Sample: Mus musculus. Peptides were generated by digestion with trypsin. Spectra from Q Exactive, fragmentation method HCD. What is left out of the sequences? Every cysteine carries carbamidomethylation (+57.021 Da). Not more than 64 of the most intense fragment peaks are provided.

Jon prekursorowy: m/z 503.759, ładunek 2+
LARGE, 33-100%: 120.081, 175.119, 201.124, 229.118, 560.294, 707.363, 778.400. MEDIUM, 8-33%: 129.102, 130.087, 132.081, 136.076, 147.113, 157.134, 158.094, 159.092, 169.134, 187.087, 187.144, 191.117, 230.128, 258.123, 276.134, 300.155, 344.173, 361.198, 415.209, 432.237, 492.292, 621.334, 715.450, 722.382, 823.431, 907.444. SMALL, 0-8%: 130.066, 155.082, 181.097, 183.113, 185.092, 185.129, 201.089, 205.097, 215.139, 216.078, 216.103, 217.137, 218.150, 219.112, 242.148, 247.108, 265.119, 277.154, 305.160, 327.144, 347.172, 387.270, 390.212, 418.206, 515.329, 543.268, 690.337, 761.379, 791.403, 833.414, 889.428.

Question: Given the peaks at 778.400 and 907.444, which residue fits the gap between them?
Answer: With a residue mass of 129.043, glutamate (E) matches the gap of 129.044.

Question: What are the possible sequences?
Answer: VEAFGAAWR (confidence 0.99)

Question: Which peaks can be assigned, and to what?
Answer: imm F = 120.081, y1-NH3 = 158.094, imm W = 159.092, y1 = 175.119, internal AF-CO = 191.117, internal EA = 201.089, a2 = 201.124, internal FG = 205.097, internal AF = 219.112, b2 = 229.118, internal AW-CO = 230.128, internal AW = 258.123, internal AFG = 276.134, b3 = 300.155, y2-NH3 = 344.173, internal AFGA = 347.172, y2 = 361.198, y3-NH3 = 415.209, y3 = 432.237, y5-NH3 = 543.268, y5 = 560.294, y6-NH3 = 690.337, y6 = 707.363, y7-NH3 = 761.379, y7 = 778.400, y8-H2O = 889.428, y8 = 907.444

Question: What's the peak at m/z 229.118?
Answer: The signal at m/z 229.118 corresponds to b2, namely the first 2 residues (VE), charge 1+.